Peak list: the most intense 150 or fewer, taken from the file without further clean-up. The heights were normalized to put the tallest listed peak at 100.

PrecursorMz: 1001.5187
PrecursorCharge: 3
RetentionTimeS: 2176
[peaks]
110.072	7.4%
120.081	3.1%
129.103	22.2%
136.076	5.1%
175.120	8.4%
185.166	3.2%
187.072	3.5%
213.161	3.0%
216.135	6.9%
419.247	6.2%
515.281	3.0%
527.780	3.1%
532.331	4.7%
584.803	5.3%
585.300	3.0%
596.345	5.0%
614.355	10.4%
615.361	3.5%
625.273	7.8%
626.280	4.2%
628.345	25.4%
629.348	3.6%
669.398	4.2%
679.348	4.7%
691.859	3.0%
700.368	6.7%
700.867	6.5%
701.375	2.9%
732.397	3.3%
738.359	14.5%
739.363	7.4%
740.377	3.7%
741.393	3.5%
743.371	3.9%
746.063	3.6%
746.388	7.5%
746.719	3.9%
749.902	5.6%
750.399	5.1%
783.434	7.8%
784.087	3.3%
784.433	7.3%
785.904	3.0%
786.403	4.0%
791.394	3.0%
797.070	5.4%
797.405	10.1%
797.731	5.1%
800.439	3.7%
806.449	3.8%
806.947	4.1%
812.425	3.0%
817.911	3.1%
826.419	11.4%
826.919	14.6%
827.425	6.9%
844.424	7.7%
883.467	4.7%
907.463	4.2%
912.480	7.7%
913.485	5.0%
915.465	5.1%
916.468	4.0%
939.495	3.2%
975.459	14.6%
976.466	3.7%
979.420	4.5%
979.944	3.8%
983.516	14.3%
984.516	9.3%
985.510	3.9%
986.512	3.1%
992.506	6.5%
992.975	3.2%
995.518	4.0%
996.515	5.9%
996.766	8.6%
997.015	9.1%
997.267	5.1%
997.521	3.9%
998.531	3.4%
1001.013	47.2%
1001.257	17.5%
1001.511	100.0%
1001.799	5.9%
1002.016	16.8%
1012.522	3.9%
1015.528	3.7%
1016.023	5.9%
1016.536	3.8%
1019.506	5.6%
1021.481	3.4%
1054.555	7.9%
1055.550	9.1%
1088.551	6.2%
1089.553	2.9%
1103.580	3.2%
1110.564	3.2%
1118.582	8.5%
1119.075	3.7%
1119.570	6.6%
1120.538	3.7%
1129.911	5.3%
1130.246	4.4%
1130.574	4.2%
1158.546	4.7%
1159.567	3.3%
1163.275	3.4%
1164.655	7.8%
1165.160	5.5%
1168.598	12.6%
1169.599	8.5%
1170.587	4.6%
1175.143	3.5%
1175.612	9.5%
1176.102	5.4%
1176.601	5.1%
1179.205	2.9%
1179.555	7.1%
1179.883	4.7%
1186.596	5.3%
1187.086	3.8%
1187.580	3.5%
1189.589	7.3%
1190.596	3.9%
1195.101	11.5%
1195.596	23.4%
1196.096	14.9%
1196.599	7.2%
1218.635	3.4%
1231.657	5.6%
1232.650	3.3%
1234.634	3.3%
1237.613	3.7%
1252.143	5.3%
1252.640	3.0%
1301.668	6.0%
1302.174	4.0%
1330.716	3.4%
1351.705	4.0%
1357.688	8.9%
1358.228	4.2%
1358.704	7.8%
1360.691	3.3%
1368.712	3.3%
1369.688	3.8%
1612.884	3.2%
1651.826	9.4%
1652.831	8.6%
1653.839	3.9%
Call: ALKEEGYEVVLVNSNPATIMTDPGLADR 90%
Modifications: none; Formula: C130H212N34O45S; Calculated monoisotopic mass: 3001.5067 Da; Precursor mass error: +9.2 ppm; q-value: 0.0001; Organism: Nitratidesulfovibrio vulgaris; Precursor neutral mass: 3001.534 Da
Interpreted peaks:
| m/z | ion |
|---|---|
| 136.076 | imm Y |
| 175.120 | y1 |
| 628.345 | y6 |
| 629.348 | y6 13C |
| 679.348 | y13^2 |
| 743.371 | y7 |
| 791.394 | b7 |
| 826.419 | y8-18 |
| 827.425 | y8-18 13C |
| 844.424 | y8 |
| 907.463 | b17^2 |
| 975.459 | y9 |
| 976.466 | y9 13C |
| 983.516 | y19-18^2 |
| 992.506 | y19^2 |
| 995.518 | precursor-18^3 |
| 1001.511 | precursor^3 |
| 1019.506 | b9 |
| 1088.551 | y10 |
| 1089.553 | y10 13C |
| 1118.582 | b10 |
| 1189.589 | y11 |
| 1190.596 | y11 13C |
| 1231.657 | b11 |
| 1232.650 | b11 13C |
| 1330.716 | b12 |
| 1357.688 | y13 |
Looks chimeric with: EGISKVWDNEKIVIPFDHQIPADSINAAENHILMR (4+), giving b2 187.072, y3 419.247, b5 515.281, y4 532.331, b6 614.355, y6 783.434, y7 912.480, b8 915.465, y9 1054.555, b10 1158.546, y10 1168.598, y12 1368.712, y15 1651.826

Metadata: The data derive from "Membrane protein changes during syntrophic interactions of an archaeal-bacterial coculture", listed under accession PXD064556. Organisms in this study: Nitratidesulfovibrio vulgaris str. Hildenborough and Methanococcus maripaludis S2. The sample: material: whole cells; medium: CCMA medium, anaerobic, 37 °C; time: stationary phase. The protein sample was treated with trypsin for digestion. The instrument in this experiment was Orbitrap Exploris 480; ions were fragmented by HCD.